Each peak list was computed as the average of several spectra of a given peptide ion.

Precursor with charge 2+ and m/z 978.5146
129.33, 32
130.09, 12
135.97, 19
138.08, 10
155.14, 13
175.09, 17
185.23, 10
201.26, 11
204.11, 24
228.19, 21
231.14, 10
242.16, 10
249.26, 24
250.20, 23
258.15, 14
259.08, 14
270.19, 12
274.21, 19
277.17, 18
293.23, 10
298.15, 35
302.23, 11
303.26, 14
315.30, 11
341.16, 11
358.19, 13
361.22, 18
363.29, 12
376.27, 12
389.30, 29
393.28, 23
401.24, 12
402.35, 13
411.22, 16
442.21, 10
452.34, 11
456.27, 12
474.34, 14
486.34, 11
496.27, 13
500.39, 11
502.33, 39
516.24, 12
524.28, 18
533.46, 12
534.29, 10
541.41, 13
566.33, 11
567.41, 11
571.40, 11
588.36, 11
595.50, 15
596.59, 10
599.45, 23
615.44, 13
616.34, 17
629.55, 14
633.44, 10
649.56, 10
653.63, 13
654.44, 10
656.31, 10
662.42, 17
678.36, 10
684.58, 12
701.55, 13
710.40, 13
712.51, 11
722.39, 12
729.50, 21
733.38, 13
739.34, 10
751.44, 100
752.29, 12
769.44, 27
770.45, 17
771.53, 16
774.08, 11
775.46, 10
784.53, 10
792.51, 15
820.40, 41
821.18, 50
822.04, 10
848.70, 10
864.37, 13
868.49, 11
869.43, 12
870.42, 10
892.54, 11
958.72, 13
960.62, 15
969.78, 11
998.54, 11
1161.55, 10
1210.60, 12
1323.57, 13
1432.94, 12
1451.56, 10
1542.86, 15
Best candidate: HC[Carbamidomethyl]ILATNTSTIDLNVVGK
P(correct): 99%
Mods: carbamidomethylation on C2
Molecular formula: C83H142N24O28S
Calculated mass: 1955.0146 Da
Backbone bonds with an ion: 10 of 17
Order not fixed by the main ion series: H1-C2, T6-S9, T10-D12, G17-K18
Peak assignments:
204.11	y2
303.26	y3
402.35	y4
516.24	y5
629.55	y6
958.72	y9
1432.94	y14
298.15	b2
411.22	b3
524.28	b4
595.50	b5
998.54	b9
129.33	y1-H2O
821.18	y16-H2O^2
393.28	b3-H2O
678.36	b6-H2O
792.51	b7-H2O
270.19	a2
496.27	a4
567.41	a5
969.78	prec-H2O^2

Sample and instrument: Sample source (organism): Zea mays. Fragmented by HCD. The fragment scans are low resolution (about ±0.5 m/z).